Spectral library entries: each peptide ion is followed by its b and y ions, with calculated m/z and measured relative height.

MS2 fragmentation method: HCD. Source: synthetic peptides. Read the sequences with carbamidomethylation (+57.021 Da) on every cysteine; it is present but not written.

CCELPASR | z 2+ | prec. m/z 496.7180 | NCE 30
175.119 (5) "y1"
215.624 (4) "y4++"
262.151 (3) "y2"
321.069 (24) "b2"
333.188 (4) "y3"
416.703 (4) "y7++"
430.241 (100) "y4"
450.111 (38) "b3"
543.325 (35) "y5"
563.195 (7) "b4"
672.367 (52) "y6"
832.398 (14) "y7"

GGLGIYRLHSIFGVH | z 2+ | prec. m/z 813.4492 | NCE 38
156.077 (100) "y1"
228.134 (2) "b3"
255.145 (7) "y2"
285.156 (7) "b4"
312.167 (7) "y3"
398.240 (2) "b5"
459.235 (7) "y4"
484.277 (10) "b9++"
527.793 (21) "b10++"
533.301 (1) "y9++"
584.335 (3) "b11++"
657.870 (1) "b12++"
659.351 (2) "y6"
686.380 (2) "b13++"
717.404 (6) "b7"
796.410 (1) "y7"
830.488 (3) "b8"
967.547 (4) "b9"
1054.579 (4) "b10"
1167.663 (2) "b11"
1228.659 (1) "y10"
1314.732 (2) "b12"
1371.753 (6) "b13"
1470.822 (3) "b14"

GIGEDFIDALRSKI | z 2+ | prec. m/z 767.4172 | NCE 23
171.113 (8) "b2"
347.229 (11) "y3"
357.177 (8) "b4"
472.204 (12) "b5"
503.330 (16) "y4"
589.332 (8) "y10++"
594.306 (7) "b11++"
616.414 (6) "y5"
619.272 (15) "b6"
653.854 (8) "y11++"
682.364 (65) "y12++"
687.451 (32) "y6"
701.870 (100) "b13++"
732.356 (13) "b7"
802.478 (32) "y7"
847.383 (22) "b8"
915.562 (19) "y8"
918.420 (7) "b9"
1062.631 (20) "y9"
1177.658 (12) "y10"
1187.605 (12) "b11"
1306.700 (7) "y11"
1363.722 (8) "y12"

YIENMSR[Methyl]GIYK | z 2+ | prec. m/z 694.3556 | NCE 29
147.113 (24) "y1"
277.155 (38) "b2"
310.176 (47) "y2"
556.282 (45) "y9++"
612.824 (35) "y10++"
737.430 (11) "y6"
868.471 (10) "y7"
965.451 (29) "b8"
982.514 (36) "y8"
1078.535 (60) "b9"
1111.556 (100) "y9"
1241.598 (41) "b10"

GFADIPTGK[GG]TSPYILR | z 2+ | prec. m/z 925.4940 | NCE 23
175.119 (4) "y1"
205.097 (3) "b2"
276.134 (2) "b3"
288.203 (4) "y2"
391.161 (28) "b4"
401.287 (2) "y3"
504.245 (46) "b5"
601.298 (1) "b6"
661.403 (9) "y5"
673.875 (97) "y11++"
702.346 (2) "b7"
730.417 (24) "y12++"
748.435 (7) "y6"
759.367 (1) "b8"
787.930 (9) "y13++"
823.449 (10) "y14++"
849.483 (10) "y7"
896.983 (2) "y15++"
1001.505 (7) "b9"
1091.621 (2) "y8"
1102.553 (4) "b10"
1148.642 (6) "y9"
1189.585 (5) "b11"
1249.690 (4) "y10"
1346.743 (100) "y11"
1459.827 (1) "y12"
1562.785 (2) "b14"
1574.854 (1) "y13"
1675.869 (3) "b15"

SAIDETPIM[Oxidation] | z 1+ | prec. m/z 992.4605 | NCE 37
159.076 (12) "b2"
166.053 (77) "y1"
272.160 (6) "b3"
279.137 (55) "y2"
376.190 (100) "y3"
387.187 (9) "b4"
477.238 (11) "y4"
516.230 (2) "b5"
617.278 (1) "b6"

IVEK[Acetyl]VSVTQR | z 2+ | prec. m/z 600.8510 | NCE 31
175.119 (6) "y1"
213.160 (31) "b2"
303.178 (5) "y2"
342.202 (6) "b3"
404.225 (22) "y3"
430.253 (4) "y7++"
494.775 (6) "y8++"
503.294 (11) "y4"
512.308 (15) "b4"
544.309 (4) "y9++"
590.326 (97) "y5"
611.376 (3) "b5"
689.394 (81) "y6"
859.500 (40) "y7"
988.542 (100) "y8"
1087.611 (13) "y9"